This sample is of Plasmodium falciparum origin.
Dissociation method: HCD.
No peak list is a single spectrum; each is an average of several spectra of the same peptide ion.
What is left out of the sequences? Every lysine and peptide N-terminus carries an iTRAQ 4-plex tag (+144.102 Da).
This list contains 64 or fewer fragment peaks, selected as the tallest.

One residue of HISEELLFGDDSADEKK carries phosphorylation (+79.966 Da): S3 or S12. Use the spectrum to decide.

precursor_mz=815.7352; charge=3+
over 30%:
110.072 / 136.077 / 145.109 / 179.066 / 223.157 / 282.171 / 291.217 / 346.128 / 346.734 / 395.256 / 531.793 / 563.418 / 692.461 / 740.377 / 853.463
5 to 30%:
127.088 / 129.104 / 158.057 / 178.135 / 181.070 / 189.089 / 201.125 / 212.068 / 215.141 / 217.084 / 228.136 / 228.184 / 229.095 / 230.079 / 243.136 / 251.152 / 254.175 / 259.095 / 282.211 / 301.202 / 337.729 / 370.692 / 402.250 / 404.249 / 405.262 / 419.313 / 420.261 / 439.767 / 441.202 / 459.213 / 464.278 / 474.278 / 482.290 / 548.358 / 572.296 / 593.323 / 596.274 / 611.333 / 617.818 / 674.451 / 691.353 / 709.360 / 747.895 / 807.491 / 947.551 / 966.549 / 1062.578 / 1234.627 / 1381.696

Modified at S12: HISEELLFGDDS[+79.9663]ADEKK. b4 at 611.333, b5 at 740.377 and b6 at 853.463: consistent with S12, not with S3.

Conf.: confident
Matched peaks: 291.217 (y1); 563.418 (y2); 282.211 (y2++); 692.461 (y3); 346.734 (y3++); 807.491 (y4); 404.249 (y4++); 439.767 (y5++); 282.171 (b1); 395.256 (b2); 482.290 (b3); 611.333 (b4); 740.377 (b5); 370.692 (b5++); 853.463 (b6); 966.549 (b7); 674.451 (y3-H2O); 337.729 (y3-H2O++); 947.551 (y6-H3PO4); 474.278 (y6-H3PO4++); 1062.578 (y7-H3PO4); 531.793 (y7-H3PO4++); 1234.627 (y9-H3PO4); 617.818 (y9-H3PO4++); 1381.696 (y10-H3PO4); 691.353 (y10-H3PO4++); 747.895 (y11-H3PO4++); 464.278 (b3-H2O); 593.323 (b4-H2O); 254.175 (a1); 189.089 (SE-CO internal); 201.125 (IS internal); 215.141 (EL-CO internal); 217.084 (SE internal); 243.136 (EL internal); 259.095 (EE internal); 346.128 (SEE internal); 402.250 (EK internal); 459.213 (ISEE internal); 110.072 (imm H); 145.109 (cleaved tag)